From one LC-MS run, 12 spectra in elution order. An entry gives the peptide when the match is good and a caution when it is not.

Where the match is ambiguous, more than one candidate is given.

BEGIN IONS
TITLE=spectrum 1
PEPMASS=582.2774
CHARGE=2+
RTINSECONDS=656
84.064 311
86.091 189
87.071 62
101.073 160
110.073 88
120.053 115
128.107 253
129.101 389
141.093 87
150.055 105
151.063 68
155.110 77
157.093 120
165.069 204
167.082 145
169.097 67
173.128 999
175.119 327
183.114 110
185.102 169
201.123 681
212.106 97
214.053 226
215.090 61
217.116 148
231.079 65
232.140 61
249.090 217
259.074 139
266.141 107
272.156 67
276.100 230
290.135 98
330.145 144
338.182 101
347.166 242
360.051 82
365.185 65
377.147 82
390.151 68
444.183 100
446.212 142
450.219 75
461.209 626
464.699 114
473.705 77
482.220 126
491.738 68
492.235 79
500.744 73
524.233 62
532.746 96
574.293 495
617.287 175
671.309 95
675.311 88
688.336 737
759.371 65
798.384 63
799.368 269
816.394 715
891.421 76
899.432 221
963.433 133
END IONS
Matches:
* VTM(+15.99)QNLND(+57.02)R (more likely than not, 70%)
Explained peaks: 173.128 a2, 175.119 y1, 183.114 b2-H2O, 201.123 b2, 231.079 int(TM(+15.99)-H2O), 249.090 int(TM(+15.99)), 276.100 int(M(+15.99)Q), 330.145 b3-H2O, 347.166 y2, 377.147 int(TM(+15.99)Q), 444.183 y3-NH3, 450.219 y7-CH4SO(2+), 461.209 y3, 473.705 y7-NH3(2+), 482.220 y7(2+), 500.744 y8-CH4SO(2+), 524.233 y8-NH3(2+), 532.746 y8(2+), 574.293 y4, 671.309 y5-NH3, 688.336 y5, 798.384 y6-H2O, 799.368 b7-H2O, 816.394 y6, 899.432 y7-CH4SO, 963.433 y7

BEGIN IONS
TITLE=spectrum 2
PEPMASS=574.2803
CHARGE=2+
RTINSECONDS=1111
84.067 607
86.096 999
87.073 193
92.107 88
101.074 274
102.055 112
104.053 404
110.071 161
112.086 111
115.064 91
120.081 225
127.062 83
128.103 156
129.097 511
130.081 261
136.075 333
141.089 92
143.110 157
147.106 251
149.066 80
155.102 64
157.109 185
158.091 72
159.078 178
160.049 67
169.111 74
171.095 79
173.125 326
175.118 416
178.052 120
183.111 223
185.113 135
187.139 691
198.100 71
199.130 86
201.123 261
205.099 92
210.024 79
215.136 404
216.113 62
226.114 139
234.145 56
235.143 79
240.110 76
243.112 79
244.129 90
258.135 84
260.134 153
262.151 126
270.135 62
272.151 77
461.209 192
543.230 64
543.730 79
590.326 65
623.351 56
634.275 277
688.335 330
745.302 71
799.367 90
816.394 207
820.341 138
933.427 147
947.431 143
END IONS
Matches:
* VTMQNLND(+57.02)R (more likely than not, 75%)
Explained peaks: 86.096 imm(L/I), 104.053 imm(M), 112.086 imm(R-NH3), 157.109 y1-H2O, 158.091 y1-NH3, 175.118 y1, 183.111 b2-H2O, 201.123 b2, 461.209 y3, 688.335 y5, 799.367 y6-NH3, 816.394 y6, 947.431 y7

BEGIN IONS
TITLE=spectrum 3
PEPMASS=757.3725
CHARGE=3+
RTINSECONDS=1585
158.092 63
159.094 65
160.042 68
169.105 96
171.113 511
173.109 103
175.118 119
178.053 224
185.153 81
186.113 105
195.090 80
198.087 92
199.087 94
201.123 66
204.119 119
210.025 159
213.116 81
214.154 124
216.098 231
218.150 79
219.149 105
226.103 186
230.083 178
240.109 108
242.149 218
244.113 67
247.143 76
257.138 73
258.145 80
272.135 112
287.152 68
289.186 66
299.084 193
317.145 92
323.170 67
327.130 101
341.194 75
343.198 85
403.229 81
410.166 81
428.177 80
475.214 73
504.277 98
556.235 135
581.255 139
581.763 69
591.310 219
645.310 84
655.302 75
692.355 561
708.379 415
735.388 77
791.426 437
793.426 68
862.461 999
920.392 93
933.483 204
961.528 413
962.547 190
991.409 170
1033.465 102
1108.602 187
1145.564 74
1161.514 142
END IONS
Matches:
* AVATGKM(+15.99)DENQFVAVTSTNAAK via the M+1 peak (highly likely, 90%)
Calculated mass: 2268.1056 Da
Explained intensity: 51%
Order taken from the database: A1-V2, G5-N10, A21-K22
Explained peaks: 171.113 b2, 198.087 int(TN-H2O), 201.123 y2-NH3, 214.154 a3, 216.098 int(TN), 218.150 y2, 219.149 int(FV-CO), 242.149 b3, 247.143 int(FV), 287.152 y6-H2O(2+), 289.186 y3, 343.198 b4, 403.229 y4, 504.277 y5, 591.310 y6, 692.355 y7, 791.426 y8, 862.461 y9, 961.528 y10, 1033.465 b10, 1108.602 y11, 1161.514 b11

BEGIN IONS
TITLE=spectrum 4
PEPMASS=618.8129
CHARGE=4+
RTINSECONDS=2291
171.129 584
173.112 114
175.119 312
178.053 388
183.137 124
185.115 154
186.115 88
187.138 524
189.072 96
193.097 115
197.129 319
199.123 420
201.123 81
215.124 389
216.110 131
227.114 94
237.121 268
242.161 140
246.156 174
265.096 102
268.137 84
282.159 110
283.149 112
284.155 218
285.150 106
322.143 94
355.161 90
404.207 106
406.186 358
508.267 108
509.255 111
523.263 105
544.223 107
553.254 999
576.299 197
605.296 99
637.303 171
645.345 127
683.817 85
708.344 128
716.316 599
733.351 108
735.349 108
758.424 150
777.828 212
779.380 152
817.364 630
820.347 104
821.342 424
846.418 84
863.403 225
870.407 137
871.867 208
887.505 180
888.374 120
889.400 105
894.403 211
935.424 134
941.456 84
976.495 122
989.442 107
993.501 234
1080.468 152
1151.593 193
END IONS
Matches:
* QLFHPEQLITGKE(+57.02)DAANNYAR (more likely than not, 80%)
Explained peaks: 175.119 y1, 246.156 y2, 508.267 b4-H2O, 509.255 b4-NH3, 523.263 y4, 637.303 y5, 683.817 y12(2+), 708.344 y6, 735.349 b6-NH3, 779.380 y7, 863.403 b7-NH3, 894.403 y8, 976.495 b8-NH3, 993.501 b8, 1080.468 y9

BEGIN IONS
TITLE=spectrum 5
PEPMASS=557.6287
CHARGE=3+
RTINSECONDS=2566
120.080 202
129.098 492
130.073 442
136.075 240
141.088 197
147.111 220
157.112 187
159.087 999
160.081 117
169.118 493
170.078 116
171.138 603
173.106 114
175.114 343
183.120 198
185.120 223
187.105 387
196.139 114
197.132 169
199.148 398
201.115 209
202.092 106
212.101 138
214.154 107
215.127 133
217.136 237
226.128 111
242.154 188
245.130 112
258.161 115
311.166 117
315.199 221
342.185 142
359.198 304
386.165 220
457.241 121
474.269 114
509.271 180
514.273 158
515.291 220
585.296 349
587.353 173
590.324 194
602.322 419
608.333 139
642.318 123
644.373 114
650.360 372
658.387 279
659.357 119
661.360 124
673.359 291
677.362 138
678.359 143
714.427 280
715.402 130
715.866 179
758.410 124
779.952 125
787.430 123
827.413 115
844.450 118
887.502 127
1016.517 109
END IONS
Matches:
* NKLNDLEE(+57.02)ALQQAK (less likely, 25%)
* (+57.02)-NKLNDLEEALQQAK (less likely, 5%)
The fragments leave the site open.
Explained peaks for the leading candidate: 147.111 y1, 457.241 y4-NH3, 474.269 y4, 585.296 b5, 587.353 y5, 658.387 y6, 827.413 b7, 844.450 y7

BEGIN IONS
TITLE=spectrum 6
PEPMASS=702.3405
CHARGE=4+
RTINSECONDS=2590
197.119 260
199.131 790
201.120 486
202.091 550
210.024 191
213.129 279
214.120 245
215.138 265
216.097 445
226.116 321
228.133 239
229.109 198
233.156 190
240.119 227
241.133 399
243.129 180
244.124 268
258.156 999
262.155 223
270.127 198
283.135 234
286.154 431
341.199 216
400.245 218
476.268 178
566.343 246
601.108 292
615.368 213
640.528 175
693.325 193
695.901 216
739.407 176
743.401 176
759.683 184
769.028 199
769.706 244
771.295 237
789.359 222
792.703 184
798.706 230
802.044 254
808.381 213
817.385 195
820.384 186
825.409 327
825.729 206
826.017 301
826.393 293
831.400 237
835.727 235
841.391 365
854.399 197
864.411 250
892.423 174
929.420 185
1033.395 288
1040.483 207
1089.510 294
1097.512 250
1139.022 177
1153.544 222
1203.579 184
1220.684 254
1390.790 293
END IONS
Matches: unassigned

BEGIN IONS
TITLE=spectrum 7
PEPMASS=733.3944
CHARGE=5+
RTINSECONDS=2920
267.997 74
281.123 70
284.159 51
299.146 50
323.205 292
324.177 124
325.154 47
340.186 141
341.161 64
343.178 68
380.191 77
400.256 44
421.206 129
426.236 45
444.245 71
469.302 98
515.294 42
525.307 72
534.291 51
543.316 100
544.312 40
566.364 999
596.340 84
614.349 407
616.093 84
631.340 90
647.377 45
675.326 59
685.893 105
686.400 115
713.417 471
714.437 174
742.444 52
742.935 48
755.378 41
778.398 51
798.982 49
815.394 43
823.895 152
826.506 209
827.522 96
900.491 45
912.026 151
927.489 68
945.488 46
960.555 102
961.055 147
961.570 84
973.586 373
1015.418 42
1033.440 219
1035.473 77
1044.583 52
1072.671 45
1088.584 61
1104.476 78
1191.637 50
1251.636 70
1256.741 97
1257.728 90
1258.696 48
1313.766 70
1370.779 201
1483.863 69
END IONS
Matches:
* VDKTVAPSTC(+57.02)SK(+14.02)PTC(+57.02)PPPELLGGPSVFIFPPKPK (less likely, 35%)
Explained peaks: 284.159 int(PSV), 323.205 int(PPK), 340.186 int(PEL), 400.256 int(KTVA), 421.206 int(PPPE), 426.236 b4-H2O, 444.245 b4, 525.307 b5-H2O, 534.291 int(PPPEL), 543.316 b5, 544.312 int(PSVFI), 566.364 y5, 596.340 b6-H2O, 614.349 b6, 647.377 int(PPPELL), 685.893 y13(2+), 686.400 y13(2+) iso1, 742.444 y14(2+), 798.982 y15(2+), 815.394 b15-NH3(2+), 823.895 b15(2+), 826.506 y7, 912.026 y17(2+), 960.555 y18(2+), 961.055 y18(2+) iso1, 973.586 y8, 1256.741 y11, 1313.766 y12, 1370.779 y13, 1483.863 y14

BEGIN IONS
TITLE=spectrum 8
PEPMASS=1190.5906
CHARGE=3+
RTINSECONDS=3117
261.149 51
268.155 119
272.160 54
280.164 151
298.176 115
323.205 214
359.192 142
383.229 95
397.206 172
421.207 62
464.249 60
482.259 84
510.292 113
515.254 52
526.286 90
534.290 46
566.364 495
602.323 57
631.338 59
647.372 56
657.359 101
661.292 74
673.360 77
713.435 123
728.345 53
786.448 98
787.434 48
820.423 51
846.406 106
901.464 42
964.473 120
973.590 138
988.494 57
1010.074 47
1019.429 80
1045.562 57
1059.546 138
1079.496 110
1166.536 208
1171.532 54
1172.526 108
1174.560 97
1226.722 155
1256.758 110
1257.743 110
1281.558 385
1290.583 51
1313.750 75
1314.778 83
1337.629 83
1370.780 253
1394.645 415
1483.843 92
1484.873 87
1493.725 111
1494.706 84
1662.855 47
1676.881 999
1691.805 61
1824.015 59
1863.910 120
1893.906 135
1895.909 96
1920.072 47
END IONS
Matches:
* RVESKYGPPC(+57.02)PPC(+57.02)PAPEFEGGPSVFLFPPKPK via the M+1 peak (highly likely, 90%)
Calculated mass: 3567.7683 Da
Explained intensity: 18%
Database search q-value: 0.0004
Order taken from the database: R1-G7, P8-C10, P11-E19, P22-V24, F25-L26, P28-K32
Explained peaks: 566.364 y5, 713.435 y6, 820.423 b7, 973.590 y8, 1174.560 b10, 1256.758 y11, 1313.750 y12, 1370.780 y13, 1493.725 b27-NH3(2+)

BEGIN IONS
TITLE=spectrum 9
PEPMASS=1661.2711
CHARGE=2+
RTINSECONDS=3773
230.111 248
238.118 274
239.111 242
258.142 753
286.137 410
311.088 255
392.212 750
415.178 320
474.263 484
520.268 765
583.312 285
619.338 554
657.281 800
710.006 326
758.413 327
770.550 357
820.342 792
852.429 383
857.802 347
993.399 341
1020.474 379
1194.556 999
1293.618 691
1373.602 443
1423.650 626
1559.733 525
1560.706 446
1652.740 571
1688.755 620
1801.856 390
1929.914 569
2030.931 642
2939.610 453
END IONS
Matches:
* D(+57.02)IENQYETQITQIEHEVSSSGQEVQSSAK (about even, 55%)
* (+57.02)-DIENQYETQITQIEHEVSSSGQEVQSSAK (less likely, 15%)
The fragments leave the site open.
Explained peaks for the leading candidate: 230.111 int(TQ), 258.142 a2, 286.137 b2, 392.212 y4, 415.178 b3, 520.268 y5, 619.338 y6, 657.281 b5, 820.342 b6, 1020.474 y10, 1194.556 y12, 1293.618 y13, 1559.733 y15, 1652.740 p-NH3(2+), 1688.755 y16, 1801.856 y17, 1929.914 y18, 2030.931 y19

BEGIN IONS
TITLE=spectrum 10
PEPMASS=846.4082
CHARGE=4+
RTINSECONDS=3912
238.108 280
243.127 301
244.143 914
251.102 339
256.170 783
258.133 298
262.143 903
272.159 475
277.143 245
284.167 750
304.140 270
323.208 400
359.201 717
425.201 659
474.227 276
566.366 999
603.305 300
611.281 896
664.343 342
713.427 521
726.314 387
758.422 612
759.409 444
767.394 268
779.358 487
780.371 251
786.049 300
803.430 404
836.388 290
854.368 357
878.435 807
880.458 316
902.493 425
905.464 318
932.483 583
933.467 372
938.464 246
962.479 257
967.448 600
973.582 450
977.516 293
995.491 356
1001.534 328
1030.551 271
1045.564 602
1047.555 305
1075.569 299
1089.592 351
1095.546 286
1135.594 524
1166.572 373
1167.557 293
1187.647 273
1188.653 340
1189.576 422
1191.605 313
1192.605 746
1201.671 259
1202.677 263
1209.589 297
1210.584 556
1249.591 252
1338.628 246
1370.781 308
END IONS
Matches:
* LASYLDKVQALEEANND(+57.02)LENKIQDWYDK (less likely, 15%)
* LASYLDKVQALE(+57.02)EANNDLENKIQDWYDK (less likely, 10%)
* LASYLDKVQALEE(+57.02)ANNDLENKIQDWYDK (less likely, 10%)
The fragments leave the site open.
Explained peaks for the leading candidate: 262.143 y2, 272.159 b3, 425.201 y3, 611.281 y4, 726.314 y5, 854.368 y6, 967.448 y7, 1001.534 b9-NH3, 1089.592 b10, 1095.546 y8, 1202.677 b11, 1209.589 y9, 1338.628 y10

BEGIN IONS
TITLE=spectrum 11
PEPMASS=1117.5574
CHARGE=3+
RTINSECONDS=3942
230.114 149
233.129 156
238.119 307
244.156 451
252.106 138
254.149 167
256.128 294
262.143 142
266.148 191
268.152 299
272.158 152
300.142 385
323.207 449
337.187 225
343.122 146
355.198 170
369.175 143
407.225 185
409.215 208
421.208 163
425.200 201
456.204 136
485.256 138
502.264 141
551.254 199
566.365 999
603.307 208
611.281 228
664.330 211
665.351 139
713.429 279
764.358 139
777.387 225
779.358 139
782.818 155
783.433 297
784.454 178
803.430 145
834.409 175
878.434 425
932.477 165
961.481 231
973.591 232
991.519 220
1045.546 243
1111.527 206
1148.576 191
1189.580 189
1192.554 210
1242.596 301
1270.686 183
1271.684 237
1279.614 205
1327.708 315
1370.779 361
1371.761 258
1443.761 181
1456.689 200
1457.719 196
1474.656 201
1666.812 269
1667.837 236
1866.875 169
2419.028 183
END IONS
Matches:
* LGEHNIDVLEGGEQFIDAEKIIRHPDYN(+0.98)K (highly likely, 85%)
Calculated mass: 3349.6579 Da
Explained intensity: 17%
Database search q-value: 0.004
Order taken from the database: L1-H4, E10-D17, A18-D26, N28-K29
Explained peaks: 262.143 y2, 272.158 a3, 425.200 y3, 551.254 b5, 664.330 b6, 779.358 b7, 878.434 b8, 991.519 b9, 1111.527 p-H2O(3+), 1457.719 y25(2+), 1474.656 b14-NH3, 1866.875 b17

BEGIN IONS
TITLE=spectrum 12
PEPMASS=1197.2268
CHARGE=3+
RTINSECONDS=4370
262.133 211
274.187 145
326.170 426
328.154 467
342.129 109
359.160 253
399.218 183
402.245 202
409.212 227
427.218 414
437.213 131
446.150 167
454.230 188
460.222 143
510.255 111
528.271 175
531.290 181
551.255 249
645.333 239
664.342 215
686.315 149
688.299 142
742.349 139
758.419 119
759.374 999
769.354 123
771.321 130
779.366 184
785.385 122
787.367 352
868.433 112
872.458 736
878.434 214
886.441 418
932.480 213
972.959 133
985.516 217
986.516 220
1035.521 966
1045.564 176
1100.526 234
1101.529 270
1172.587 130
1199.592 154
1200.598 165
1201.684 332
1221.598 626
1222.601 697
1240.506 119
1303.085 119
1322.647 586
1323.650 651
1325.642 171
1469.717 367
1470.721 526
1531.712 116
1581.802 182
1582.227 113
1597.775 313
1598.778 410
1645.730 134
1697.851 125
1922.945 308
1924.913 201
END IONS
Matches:
* TPEVTC(+57.02)VVVDVSQEDPEVQFNWYVDGVEVHN (highly likely, 90%)
Calculated mass: 3588.6355 Da
Explained intensity: 34%
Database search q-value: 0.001
Order taken from the database: T1-E3, S12-Y23, D25-N31
Explained peaks: 326.170 int(PEV), 328.154 b3, 342.129 int(EDP), 409.212 b4-H2O, 427.218 b4, 454.230 int(PEVQ), 510.255 b5-H2O, 528.271 b5, 688.299 b6, 759.374 a7, 769.354 y7, 787.367 b7, 868.433 y8, 886.441 b8, 985.516 b9, 986.516 b9 iso1, 1100.526 b10, 1101.529 b10 iso1, 1199.592 b11, 1200.598 b11 iso1, 1303.085 y22(2+), 1531.712 y26(2+), 1582.227 y27(2+)

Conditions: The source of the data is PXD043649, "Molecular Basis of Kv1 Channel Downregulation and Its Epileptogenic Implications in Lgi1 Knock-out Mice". Derived from Mus musculus. Conditions of this sample: extract: anti-Kv1.2 immunoprecipitate (CHAPS-solubilised). Digestion protease: trypsin. Acquisition was done on Q Exactive.